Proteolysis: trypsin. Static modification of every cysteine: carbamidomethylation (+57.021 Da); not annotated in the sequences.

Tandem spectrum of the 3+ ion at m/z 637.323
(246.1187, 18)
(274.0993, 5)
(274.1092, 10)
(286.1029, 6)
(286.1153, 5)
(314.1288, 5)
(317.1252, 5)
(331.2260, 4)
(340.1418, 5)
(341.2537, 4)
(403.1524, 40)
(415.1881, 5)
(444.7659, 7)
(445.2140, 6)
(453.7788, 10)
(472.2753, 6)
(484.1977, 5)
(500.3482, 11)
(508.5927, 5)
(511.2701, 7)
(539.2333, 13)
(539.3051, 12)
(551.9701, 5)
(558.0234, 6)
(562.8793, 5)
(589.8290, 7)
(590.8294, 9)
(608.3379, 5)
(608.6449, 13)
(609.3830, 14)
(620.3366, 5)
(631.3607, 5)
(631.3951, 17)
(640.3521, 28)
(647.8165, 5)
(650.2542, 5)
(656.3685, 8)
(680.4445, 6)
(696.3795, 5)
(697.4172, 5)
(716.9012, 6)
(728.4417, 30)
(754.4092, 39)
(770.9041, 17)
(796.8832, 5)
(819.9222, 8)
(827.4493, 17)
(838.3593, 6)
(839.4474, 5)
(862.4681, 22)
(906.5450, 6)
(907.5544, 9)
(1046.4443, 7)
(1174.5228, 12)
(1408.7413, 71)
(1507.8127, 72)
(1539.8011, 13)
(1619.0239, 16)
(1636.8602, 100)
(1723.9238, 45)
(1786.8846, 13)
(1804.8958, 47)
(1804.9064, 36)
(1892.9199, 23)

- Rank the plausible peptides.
  SWEVETTGNPLSHAILR
Assignment confidence: 99%

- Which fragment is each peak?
  y15: 1636.86
y14: 1507.81
y13: 1408.74
b3: 403.15
y14++: 754.41
y16-H2O: 1804.91
y12++: 640.35
a2: 246.12
y5: 609.38
y10++: 539.31
y8++: 453.78
y11++: 589.83
y8-H2O++: 444.77
y8: 906.55
y12-H2O++: 631.36